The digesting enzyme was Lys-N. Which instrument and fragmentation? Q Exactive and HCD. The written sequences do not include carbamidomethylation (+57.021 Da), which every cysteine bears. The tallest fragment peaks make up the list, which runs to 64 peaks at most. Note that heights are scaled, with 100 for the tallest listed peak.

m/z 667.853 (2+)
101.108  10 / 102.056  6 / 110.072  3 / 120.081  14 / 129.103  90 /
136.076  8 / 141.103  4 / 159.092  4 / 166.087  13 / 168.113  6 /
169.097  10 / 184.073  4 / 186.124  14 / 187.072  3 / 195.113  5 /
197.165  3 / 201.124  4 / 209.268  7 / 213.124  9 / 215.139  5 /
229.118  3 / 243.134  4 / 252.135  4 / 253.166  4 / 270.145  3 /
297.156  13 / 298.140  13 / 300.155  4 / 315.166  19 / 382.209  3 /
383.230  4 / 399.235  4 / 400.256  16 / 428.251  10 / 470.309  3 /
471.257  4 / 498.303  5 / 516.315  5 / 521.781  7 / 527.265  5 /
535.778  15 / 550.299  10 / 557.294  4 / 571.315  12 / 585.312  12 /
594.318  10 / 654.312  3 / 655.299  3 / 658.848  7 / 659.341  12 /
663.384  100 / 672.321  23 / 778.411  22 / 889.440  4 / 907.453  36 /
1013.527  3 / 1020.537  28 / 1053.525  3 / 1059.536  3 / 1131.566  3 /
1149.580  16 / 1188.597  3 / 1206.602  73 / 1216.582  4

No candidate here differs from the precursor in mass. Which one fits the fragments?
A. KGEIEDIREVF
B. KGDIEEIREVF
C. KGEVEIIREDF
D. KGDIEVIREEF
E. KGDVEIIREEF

A, which is KGEIEDIREVF.

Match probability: 99%
Fragment annotation:
- a1+, 101.108
- immonium E, 102.056
- immonium F, 120.081
- y1+, 166.087
- b2-H2O+, 168.113
- b2-NH3+, 169.097
- b2+, 186.124
- internal-GE, 187.072
- internal-DI-CO, 201.124
- internal-EI-CO, 215.139
- internal-DI, 229.118
- internal-EI, 243.134
- b5-H2O++, 270.145
- b3-H2O+, 297.156
- b3-NH3+, 298.140
- internal-GEI, 300.155
- b3+, 315.166
- internal-IRE, 399.235
- a4+, 400.256
- b4+, 428.251
- b8++, 471.257
- internal-IREV, 498.303
- b9-NH3++, 527.265
- b9++, 535.778
- y4+, 550.299
- b5+, 557.294
- b10++, 585.312
- b6-H2O+, 654.312
- b6-NH3+, 655.299
- precursor-H2O++, 658.848
- precursor-NH3++, 659.341
- y5+, 663.384
- b6+, 672.321
- y6+, 778.411
- y7-H2O+, 889.440
- y7+, 907.453
- y8+, 1020.537
- b9-NH3+, 1053.525
- y9-H2O+, 1131.566
- y9+, 1149.580
- y10-H2O+, 1188.597
- y10+, 1206.602